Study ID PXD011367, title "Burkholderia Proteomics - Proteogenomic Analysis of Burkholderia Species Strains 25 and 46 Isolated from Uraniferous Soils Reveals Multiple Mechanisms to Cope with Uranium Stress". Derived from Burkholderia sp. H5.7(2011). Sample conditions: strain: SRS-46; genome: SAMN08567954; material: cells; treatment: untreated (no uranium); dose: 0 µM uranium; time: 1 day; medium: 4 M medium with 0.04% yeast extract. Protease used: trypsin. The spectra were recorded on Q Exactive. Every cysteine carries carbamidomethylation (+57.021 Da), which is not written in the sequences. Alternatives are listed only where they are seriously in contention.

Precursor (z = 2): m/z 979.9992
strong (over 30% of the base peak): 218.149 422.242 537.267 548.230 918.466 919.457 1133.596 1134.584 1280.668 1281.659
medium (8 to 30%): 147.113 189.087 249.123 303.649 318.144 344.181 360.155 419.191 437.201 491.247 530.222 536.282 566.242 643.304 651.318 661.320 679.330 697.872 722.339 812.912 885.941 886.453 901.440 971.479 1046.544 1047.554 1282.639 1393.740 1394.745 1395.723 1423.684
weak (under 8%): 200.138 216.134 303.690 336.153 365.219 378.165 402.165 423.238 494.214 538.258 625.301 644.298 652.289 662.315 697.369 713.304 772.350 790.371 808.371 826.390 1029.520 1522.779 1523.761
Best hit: STFTDLFSKPVAENGFAK, probability 90%
Chemical formula: C90H135N21O28; Theoretical neutral mass: 1957.9785 Da; Error: +2.7 ppm; Share of listed intensity explained: 22%; Bonds covered: 8 of 17; Order not fixed by the main ion series: S1-T2, D5-E13
Ions assigned: y1 = 147.113; b2 = 189.087; y2-H2O = 200.138; y2 = 218.149; b3-H2O = 318.144; b3 = 336.153; y3 = 365.219; b4-H2O = 419.191; y4 = 422.242; b4 = 437.201; y5 = 536.282; y16++ = 885.941; precursor-NH3++ = 971.479; b13 = 1423.684; y14 = 1522.779